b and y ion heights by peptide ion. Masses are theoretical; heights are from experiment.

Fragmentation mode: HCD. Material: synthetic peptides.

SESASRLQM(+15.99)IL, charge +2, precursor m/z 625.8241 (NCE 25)
132.102 30 y1
217.082 270 b2
245.186 150 y2
304.114 70 b3
375.151 10 b4
392.221 130 y3
430.217 70 b8++
462.183 10 b5
503.735 999 b9++
517.787 50 y9++
520.280 40 y4
560.277 260 b10++
618.284 70 b6
633.364 20 y5
731.368 120 b7
789.465 40 y6
859.427 290 b8
876.497 130 y7
947.534 90 y8
1006.462 460 b9
1034.566 360 y9
1119.546 70 b10

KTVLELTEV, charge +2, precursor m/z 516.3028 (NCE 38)
118.086 999 y1
230.150 127 b2
247.129 98 y2
286.176 14 b5++
329.218 169 b3
348.177 56 y3
393.242 14 b7++
442.302 324 b4
571.345 760 b5
684.429 281 b6
785.477 113 b7
914.519 56 b8

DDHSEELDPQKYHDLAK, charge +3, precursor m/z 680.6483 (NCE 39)
147.113 999 y1
218.150 549 y2
292.164 100 y5++
331.234 330 y3
368.120 889 b3
446.261 360 y4
455.152 470 b4
550.298 300 y9++
583.320 380 y5
584.195 400 b5
713.237 859 b6
746.383 430 y6
874.478 390 y7
941.348 529 b8
1002.537 70 y8
1099.589 140 y9